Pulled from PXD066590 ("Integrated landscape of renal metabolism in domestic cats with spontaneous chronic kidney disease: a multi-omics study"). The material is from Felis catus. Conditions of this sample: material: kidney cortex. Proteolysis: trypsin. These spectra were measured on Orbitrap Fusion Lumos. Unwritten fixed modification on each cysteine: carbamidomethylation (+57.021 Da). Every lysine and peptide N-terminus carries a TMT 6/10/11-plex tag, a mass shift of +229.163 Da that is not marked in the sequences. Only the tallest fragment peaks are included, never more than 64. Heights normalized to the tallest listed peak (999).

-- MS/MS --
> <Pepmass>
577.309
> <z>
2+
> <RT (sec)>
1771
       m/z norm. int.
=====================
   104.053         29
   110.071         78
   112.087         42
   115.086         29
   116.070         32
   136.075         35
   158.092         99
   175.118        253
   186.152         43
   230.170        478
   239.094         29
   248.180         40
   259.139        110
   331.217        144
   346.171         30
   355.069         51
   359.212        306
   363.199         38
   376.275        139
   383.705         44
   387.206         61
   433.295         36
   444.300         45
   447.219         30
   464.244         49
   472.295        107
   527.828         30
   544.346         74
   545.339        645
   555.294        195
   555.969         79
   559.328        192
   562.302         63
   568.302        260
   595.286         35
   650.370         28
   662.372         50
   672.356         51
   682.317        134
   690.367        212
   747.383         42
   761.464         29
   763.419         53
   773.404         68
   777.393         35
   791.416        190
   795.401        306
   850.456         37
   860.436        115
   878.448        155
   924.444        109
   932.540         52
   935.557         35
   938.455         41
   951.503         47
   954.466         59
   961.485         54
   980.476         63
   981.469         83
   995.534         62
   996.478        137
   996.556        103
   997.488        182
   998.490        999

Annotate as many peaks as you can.
230.170 cleaved tag
359.212 b1
795.401 y7
568.302 parent-H2O^2
175.118 y1
690.367 b4
559.328 b3
791.416 b5
878.448 b6
331.217 a1
682.317 y6
860.436 b6-H2O
259.139 y2-NH3
472.295 b2
158.092 y1-NH3
773.404 b5-H2O
961.485 b7-H2O
763.419 a5
672.356 b4-H2O
662.372 a4
464.244 y4
444.300 a2
112.087 imm(R-NH3)
363.199 y3
850.456 a6
595.286 y5
777.393 y7-H2O
346.171 y3-NH3
447.219 y4-NH3
104.053 imm(M)

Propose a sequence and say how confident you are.
EISMTSTR, probability 0.99

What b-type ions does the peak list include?
b1, b2, b3, b4, b5 and b6.

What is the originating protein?
Protein AMBP (AMBP, E1CJT2), residues 78 to 85.